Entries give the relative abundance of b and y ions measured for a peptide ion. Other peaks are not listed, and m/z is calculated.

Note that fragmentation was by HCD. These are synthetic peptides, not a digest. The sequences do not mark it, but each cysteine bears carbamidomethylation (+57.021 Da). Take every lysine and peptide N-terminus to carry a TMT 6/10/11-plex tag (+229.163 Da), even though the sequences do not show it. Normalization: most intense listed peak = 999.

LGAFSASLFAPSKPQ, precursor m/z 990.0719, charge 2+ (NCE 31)
147.076	10 [y1+]
244.129	140 [y2+]
343.254	210 [b1+]
400.276	90 [b2+]
471.313	230 [b3+]
601.387	70 [y3+]
618.381	200 [b4+]
688.419	40 [y4+]
705.413	160 [b5+]
776.450	170 [b6+]
785.472	739 [y5+]
856.509	270 [y6+]
863.482	190 [b7+]
868.511	999 [b13++]
917.037	40 [b14++]
976.567	200 [b8+]
1003.577	190 [y7+]
1116.661	50 [y8+]
1123.635	240 [b9+]
1194.672	330 [b10+]
1203.693	90 [y9+]
1274.731	40 [y10+]
1361.763	60 [y11+]
1378.757	20 [b12+]
1508.831	30 [y12+]
1579.868	20 [y13+]
1636.890	30 [y14+]
1736.015	10 [b13+]

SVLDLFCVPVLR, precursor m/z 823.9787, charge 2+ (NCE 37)
175.119	480 [y1+]
288.203	80 [y2+]
317.202	490 [b1+]
387.271	20 [y3+]
416.271	420 [b2+]
484.324	320 [y4+]
529.355	220 [b3+]
583.393	100 [y5+]
644.382	999 [b4+]
743.423	140 [y6+]
757.466	410 [b5+]
890.492	210 [y7+]
904.534	320 [b6+]
1003.576	799 [y8+]
1064.565	350 [b7+]
1118.603	280 [y9+]
1163.633	210 [b8+]
1231.687	290 [y10+]
1260.686	10 [b9+]
1330.755	170 [y11+]
1359.754	40 [b10+]
1472.839	70 [b11+]

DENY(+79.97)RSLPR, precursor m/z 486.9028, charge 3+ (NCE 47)
136.589	20 [y2++]
175.119	999 [y1+]
193.132	10 [y3++]
272.172	949 [y2+]
314.698	30 [y5++]
345.197	609 [b1+]
385.256	160 [y3+]
436.213	20 [y6++]
472.288	370 [y4+]
474.240	270 [b2+]
493.234	20 [y7++]
494.210	120 [b5++]
537.726	30 [b6++]
557.756	20 [y8++]
588.283	200 [b3+]
831.312	40 [b4+]

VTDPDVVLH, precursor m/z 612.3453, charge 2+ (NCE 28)
156.077	999 [y1+]
269.161	420 [y2+]
329.239	60 [b1+]
368.229	70 [y3+]
430.286	30 [b2+]
467.298	70 [y4+]
545.313	729 [b3+]
679.377	220 [y6+]
757.393	619 [b5+]
856.461	679 [b6+]
895.452	20 [y8+]
955.530	849 [b7+]
1068.614	749 [b8+]

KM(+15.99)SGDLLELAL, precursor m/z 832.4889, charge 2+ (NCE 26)
203.139	40 [y2+]
316.223	20 [y3+]
497.276	240 [b5++]
553.818	110 [b6++]
587.428	10 [b1+]
610.360	240 [b7++]
674.881	999 [b8++]
731.423	849 [b9++]
734.464	20 [b2+]
766.942	669 [b10++]
993.544	20 [b5+]
1106.628	10 [b6+]
1219.712	20 [b7+]
1348.755	20 [b8+]

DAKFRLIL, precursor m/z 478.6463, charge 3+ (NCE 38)
132.102	195 [y1+]
245.186	122 [y2+]
345.197	390 [b1+]
387.250	999 [b3++]
416.234	49 [b2+]
460.784	390 [b4++]
509.852	24 [y6++]
514.371	24 [y4+]
538.834	49 [b5++]
545.371	609 [y7++]
661.440	24 [y5+]

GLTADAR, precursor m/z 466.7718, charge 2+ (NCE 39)
175.119	230 [y1+]
246.156	999 [y2+]
287.192	50 [b1+]
400.276	70 [b2+]
501.323	90 [b3+]
533.268	10 [y5+]
572.361	70 [b4+]
646.352	10 [y6+]
687.387	500 [b5+]
758.425	20 [b6+]

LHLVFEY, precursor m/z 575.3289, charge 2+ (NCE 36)
182.081	80 [y1+]
311.124	10 [y2+]
343.254	130 [b1+]
346.736	190 [b4++]
420.271	30 [b5++]
480.313	999 [b2+]
484.792	20 [b6++]
593.397	689 [b3+]
692.466	330 [b4+]
839.534	60 [b5+]
968.577	20 [b6+]

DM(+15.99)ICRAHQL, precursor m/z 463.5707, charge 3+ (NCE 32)
132.102	90 [y1+]
260.160	60 [y2+]
345.197	140 [b1+]
397.219	20 [y3+]
461.228	100 [b5++]
468.257	10 [y4+]
492.233	90 [b2+]
496.746	140 [b6++]
565.276	999 [b7++]
605.317	30 [b3+]
624.358	10 [y5+]
629.305	90 [b8++]
784.388	30 [y6+]

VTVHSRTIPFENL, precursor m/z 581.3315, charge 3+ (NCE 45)
132.102	460 [y1+]
246.145	160 [y2+]
329.239	939 [b1+]
333.710	300 [b4++]
377.226	200 [b5++]
430.286	769 [b2+]
455.277	729 [b6++]
505.801	999 [b7++]
529.355	649 [b3+]
562.343	929 [b8++]
610.869	310 [b9++]
666.414	260 [b4+]
684.404	360 [b10++]
748.925	150 [b11++]
753.446	180 [b5+]
805.946	80 [b12++]

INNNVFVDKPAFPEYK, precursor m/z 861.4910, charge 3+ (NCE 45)
343.254	579 [b1+]
376.276	559 [y1+]
383.221	70 [y4++]
457.297	350 [b2+]
539.339	549 [y2+]
571.340	380 [b3+]
668.382	210 [y3+]
685.383	889 [b4+]
719.429	120 [y8++]
751.940	60 [b9++]
765.434	999 [y4+]
784.451	440 [b5+]
800.467	30 [b10++]
826.477	10 [y10++]
835.985	10 [b11++]
912.503	170 [y5+]
931.520	270 [b6+]
983.540	60 [y6+]
1030.588	100 [b7+]
1080.593	200 [y7+]
1145.615	270 [b8+]